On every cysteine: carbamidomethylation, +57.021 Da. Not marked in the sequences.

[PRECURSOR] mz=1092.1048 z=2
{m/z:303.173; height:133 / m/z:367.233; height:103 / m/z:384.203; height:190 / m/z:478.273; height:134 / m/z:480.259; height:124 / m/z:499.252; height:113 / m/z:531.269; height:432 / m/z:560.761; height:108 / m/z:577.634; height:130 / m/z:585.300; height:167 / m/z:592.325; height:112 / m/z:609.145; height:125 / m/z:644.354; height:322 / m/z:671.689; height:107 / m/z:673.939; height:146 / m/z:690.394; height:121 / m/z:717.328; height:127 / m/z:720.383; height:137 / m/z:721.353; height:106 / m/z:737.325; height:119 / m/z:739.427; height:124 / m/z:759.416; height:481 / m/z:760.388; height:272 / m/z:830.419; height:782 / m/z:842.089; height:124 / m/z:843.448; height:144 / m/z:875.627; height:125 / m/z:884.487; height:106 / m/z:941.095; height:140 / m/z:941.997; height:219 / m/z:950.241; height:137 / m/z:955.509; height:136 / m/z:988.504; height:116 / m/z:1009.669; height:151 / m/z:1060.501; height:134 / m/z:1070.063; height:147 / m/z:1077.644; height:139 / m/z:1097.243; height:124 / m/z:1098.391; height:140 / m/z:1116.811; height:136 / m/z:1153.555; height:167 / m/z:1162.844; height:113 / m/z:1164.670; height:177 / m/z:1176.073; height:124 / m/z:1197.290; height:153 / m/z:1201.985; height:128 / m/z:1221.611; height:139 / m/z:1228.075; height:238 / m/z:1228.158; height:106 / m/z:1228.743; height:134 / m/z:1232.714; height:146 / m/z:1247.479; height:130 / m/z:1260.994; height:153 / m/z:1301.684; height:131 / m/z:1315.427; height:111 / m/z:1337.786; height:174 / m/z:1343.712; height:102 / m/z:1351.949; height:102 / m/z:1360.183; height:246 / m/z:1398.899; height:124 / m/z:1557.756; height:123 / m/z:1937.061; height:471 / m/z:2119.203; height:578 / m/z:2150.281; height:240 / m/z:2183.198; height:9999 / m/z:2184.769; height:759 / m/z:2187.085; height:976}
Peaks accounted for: 303.173 y2 +QR, 759.416 y6, 1937.061 y17, 384.203 b3 +FVH, 531.269 b4 +F, 644.354 b5 +I, 830.419 b7 +DA, 2183.198 p
Best match: FVHFIDAPSLALIM(ox)PIVQR
ID confidence: 90%
Modified residues: oxidation on M14 | Elemental formula: C103H163N25O25S | Precursor error: -1.0 ppm | From protein: Stalled ribosome sensor GCN1 (Gcn1, E9PVA8) | Residues: 1604-1622 | Taxon: Mus musculus | Observed mass: 2182.195 Da

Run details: Taxonomy: Mus musculus. Protein cleavage by trypsin. The data come from timsTOF Pro. Multiply charged fragments may be listed at their singly charged m/z, since the data were charge-deconvoluted.